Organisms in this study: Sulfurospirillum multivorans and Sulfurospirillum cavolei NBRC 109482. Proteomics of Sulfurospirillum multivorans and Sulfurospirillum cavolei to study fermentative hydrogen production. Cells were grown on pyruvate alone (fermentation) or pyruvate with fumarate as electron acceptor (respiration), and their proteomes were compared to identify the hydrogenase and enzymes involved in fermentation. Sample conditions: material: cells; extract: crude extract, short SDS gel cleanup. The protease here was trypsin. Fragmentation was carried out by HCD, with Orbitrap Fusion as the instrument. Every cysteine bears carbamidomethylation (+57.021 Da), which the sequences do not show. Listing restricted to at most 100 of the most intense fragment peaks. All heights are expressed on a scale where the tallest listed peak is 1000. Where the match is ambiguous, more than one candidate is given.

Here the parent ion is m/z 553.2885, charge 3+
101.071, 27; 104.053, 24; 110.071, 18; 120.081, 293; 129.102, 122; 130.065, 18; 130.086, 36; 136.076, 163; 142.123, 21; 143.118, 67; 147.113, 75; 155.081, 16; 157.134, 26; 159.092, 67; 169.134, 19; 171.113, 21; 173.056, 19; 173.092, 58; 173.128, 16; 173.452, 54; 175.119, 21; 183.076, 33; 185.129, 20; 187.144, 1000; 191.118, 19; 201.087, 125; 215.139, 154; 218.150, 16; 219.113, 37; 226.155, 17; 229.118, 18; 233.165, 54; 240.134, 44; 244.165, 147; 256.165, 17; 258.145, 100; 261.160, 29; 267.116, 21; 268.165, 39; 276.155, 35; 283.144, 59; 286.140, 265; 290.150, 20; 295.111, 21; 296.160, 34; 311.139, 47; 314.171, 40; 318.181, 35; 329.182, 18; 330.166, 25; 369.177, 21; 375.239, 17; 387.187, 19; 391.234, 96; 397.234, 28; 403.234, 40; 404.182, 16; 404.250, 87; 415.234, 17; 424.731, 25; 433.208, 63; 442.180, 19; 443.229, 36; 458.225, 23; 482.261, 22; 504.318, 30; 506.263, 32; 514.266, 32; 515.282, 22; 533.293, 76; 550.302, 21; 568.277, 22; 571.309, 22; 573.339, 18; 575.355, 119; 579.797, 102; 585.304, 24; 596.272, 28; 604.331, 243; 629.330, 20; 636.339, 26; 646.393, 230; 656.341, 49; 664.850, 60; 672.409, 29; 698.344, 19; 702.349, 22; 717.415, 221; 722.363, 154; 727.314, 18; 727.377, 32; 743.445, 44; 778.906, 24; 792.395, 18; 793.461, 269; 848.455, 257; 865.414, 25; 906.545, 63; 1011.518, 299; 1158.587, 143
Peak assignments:
147.113,y1+
276.155,y2+
404.250,y3+
533.293,y4+
604.331,y5+
717.415,y6+
848.455,y7+
424.731,y7++
1011.518,y8+
506.263,y8++
1158.587,y9+
579.797,y9++
636.339,y10++
664.850,y11++
722.363,y12++
778.906,y13++
215.139,b2+
330.166,b3+
387.187,b4+
129.102,y1-H2O+
130.086,y1-NH3+
258.145,y2-H2O+
515.282,y4-H2O+
656.341,y11-NH3++
369.177,b4-H2O+
482.261,b5-H2O+
629.330,b6-H2O+
792.395,b7-H2O+
187.144,a2+
143.118,int. GL-CO
157.134,int. IA-CO
171.113,int. GL
173.056,int. DG
173.092,int. AE-CO
183.076,int. AE-H2O
185.129,int. IA
201.087,int. AE
229.118,int. LD
233.165,int. LF-CO
261.160,int. LF
267.116,int. YM-CO
283.144,int. FY-CO
286.140,int. LDG
295.111,int. YM
296.160,int. IAE-H2O
311.139,int. FY
314.171,int. IAE
318.181,int. GLF
329.182,int. AEK
433.208,int. DGLF
442.180,int. FYM
458.225,int. AEKE
104.053,imm. M
120.081,imm. F
136.076,imm. Y
Candidates, best first:
1) TLDGLFYMIAEKEK: 99%
Modifications: none; Theoretical neutral mass: 1656.8433 Da; Mass error: +0.2 ppm; Share of listed intensity explained: 72%; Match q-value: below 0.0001; Precursor neutral mass: 1656.844 Da; Residues the ladder does not order: none